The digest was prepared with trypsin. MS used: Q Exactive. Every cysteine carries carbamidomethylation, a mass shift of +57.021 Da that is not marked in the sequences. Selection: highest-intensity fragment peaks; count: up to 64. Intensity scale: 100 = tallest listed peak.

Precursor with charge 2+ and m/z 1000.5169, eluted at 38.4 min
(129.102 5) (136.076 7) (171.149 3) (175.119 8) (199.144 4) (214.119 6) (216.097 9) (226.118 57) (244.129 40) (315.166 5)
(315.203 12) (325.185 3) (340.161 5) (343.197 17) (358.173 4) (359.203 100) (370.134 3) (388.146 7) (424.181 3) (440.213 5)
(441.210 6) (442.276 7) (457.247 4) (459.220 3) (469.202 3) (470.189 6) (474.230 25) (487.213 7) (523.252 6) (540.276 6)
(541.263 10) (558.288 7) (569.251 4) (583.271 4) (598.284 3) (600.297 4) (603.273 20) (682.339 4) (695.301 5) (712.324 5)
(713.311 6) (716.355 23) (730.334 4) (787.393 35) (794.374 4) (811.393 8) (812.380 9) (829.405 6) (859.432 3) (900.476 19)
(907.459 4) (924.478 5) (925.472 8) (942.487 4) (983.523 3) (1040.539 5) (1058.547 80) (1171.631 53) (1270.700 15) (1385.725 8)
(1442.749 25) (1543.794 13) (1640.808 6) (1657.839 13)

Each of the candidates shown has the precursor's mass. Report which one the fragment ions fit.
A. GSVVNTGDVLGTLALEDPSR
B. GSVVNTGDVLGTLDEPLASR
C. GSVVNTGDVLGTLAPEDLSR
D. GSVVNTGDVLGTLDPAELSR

The answer is GSVVNTGDVLGTLALEDPSR, option A. Matched b and y ions by option: 20 for A, 17 for B, 18 for C and 17 for D.

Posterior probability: 0.99
Labelled peaks:
y3	359.203
y10	1058.547
b3-H2O	226.118
y11	1171.631
b3	244.129
y7	787.393
y4	474.230
y14	1442.749
y6	716.355
y5	603.273
y8	900.476
b4	343.197
y12	1270.700
y15	1543.794
y16	1657.839
a4	315.203
b6-NH3	541.263
b9-NH3	812.380
int NT	216.097
y13	1385.725
b9-H2O	811.393
y1	175.119
int NTGD	388.146
b6	558.288
b6-H2O	540.276
b9	829.405
y16-NH3	1640.808
int VN	214.119
b8-NH3	713.311
y10-H2O	1040.539
b10-H2O	924.478
b8-H2O	712.324
b5-NH3	440.213
int VNT	315.166
b8	730.334
int VV	199.144
b10	942.487
y9-H2O	983.523
b7-NH3	598.284
b4-H2O	325.185
int VV-CO	171.149